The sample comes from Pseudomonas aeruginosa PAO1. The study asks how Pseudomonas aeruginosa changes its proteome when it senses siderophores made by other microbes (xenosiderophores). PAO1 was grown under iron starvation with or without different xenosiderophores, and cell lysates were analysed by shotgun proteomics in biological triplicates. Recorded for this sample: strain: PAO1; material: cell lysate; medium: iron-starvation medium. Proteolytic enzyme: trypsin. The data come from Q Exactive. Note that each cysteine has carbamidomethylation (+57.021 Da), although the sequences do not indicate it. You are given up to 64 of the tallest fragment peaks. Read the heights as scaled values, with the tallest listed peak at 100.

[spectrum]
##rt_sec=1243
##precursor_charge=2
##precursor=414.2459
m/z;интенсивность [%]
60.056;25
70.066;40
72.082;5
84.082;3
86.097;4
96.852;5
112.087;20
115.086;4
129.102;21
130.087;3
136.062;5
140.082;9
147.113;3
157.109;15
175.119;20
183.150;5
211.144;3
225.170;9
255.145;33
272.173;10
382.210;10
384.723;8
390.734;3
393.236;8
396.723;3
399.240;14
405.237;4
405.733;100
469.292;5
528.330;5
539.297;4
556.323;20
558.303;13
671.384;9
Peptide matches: {"RLAQSPR": "99%"}
PTMs: none | Formula: C34H62N14O10 | Mass error: -0.1 ppm | Backbone bonds with an ion: 5 of 6 | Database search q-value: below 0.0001 | Neutral mass: 826.477 Da
Interpreted peaks:
70.066,immonium P
86.097,immonium L/I
112.087,immonium R-NH3
157.109,y1-H2O
175.119,y1
255.145,y2-NH3
272.173,y2
405.237,p-H2O 2+
405.733,p-NH3 2+
469.292,b4
528.330,a5
539.297,b5-NH3
556.323,b5
558.303,y5
671.384,y6